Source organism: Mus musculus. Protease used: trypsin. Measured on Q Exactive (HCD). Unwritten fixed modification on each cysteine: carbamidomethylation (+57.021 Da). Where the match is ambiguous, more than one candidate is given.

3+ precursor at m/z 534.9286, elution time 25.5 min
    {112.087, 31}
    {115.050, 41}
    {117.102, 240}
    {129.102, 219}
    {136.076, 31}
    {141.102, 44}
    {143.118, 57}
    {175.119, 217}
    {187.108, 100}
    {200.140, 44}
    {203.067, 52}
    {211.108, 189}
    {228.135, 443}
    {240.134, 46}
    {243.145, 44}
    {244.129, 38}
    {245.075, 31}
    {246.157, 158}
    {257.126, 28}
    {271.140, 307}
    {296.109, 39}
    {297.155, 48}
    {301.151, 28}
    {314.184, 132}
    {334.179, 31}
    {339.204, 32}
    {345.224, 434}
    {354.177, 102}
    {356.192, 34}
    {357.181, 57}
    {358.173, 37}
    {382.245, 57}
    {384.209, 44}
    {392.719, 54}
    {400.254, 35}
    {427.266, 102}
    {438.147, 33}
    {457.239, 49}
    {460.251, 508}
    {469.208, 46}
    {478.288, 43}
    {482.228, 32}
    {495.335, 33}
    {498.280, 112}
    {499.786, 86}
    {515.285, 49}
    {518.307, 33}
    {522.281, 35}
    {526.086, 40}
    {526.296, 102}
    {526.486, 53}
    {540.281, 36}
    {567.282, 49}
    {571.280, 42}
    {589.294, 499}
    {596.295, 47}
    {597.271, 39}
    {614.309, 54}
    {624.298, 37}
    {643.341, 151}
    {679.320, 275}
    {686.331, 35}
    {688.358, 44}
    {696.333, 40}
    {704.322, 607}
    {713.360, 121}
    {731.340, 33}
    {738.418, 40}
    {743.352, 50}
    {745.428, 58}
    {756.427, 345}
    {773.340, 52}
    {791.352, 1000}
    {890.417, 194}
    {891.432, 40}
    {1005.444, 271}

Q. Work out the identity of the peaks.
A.
175.119	y1
246.157	y2
345.224	y3
460.251	y4
589.294	y5
704.322	y6
791.352	y7
890.417	y8
1005.444	y9
624.298	y10 2+
228.135	b2
356.192	b3
713.360	b5
357.181	b5 2+
679.320	b11 2+
571.280	y5-H2O
773.340	y7-H2O
743.352	y12-H2O 2+
211.108	b2-NH3
696.333	b5-NH3
200.140	a2
187.108	int VS
203.067	int SD
245.075	int DE
257.126	int QQ
358.173	int K[+114.0429]D
457.239	int K[+114.0429]DV
112.087	R-NH3 immonium

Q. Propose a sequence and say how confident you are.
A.
1. VQQK[+114.0429]DVSDEDVAR | almost certain, 99%

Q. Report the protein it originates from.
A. Vacuolar protein sorting-associated protein 16 homolog (Vps16, G3X8X7), residues 493 to 505.

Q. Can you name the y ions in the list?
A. y1, y2, y3, y4, y5, y6, y7, y8, y9 and y10.

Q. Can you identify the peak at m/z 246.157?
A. That's y2 at m/z 246.157, in other words the last 2 residues (AR), charge 1+.